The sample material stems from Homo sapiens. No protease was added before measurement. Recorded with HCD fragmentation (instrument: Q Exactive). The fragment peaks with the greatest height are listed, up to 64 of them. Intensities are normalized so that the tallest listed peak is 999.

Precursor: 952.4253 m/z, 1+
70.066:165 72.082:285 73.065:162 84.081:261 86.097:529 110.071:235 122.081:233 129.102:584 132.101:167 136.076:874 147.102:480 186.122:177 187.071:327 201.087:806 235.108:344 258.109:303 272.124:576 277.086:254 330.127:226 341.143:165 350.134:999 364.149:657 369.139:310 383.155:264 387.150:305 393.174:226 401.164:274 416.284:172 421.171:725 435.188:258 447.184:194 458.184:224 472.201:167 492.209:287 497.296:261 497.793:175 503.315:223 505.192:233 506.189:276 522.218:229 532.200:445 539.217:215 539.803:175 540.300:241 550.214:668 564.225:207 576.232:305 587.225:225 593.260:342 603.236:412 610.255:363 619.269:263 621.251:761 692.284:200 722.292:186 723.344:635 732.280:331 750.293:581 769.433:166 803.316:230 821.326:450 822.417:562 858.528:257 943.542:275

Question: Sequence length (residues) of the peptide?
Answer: It contains 9 residues.

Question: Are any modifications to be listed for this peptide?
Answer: Negative.

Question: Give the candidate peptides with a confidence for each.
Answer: GEYAEAEAL - 99%

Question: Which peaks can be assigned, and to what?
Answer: 350.134 -> b3, 136.076 -> Imm-Y, 621.251 -> b6, 421.171 -> b4, 550.214 -> b5, 364.149 -> int. EYA, 750.293 -> b7, 272.124 -> int. AEA, 86.097 -> Imm-L/I, 821.326 -> b8, 532.200 -> b5-H2O, 603.236 -> b6-H2O, 732.280 -> b7-H2O, 187.071 -> b2, 401.164 -> int. AEAE, 435.188 -> int. YAEA, 803.316 -> b8-H2O, 522.218 -> a5, 393.174 -> a4, 330.127 -> int. EAE, 132.101 -> y1

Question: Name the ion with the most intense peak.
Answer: Ion: b3. m/z: 350.134. Corresponds to the first 3 residues (GEY), charge 1+.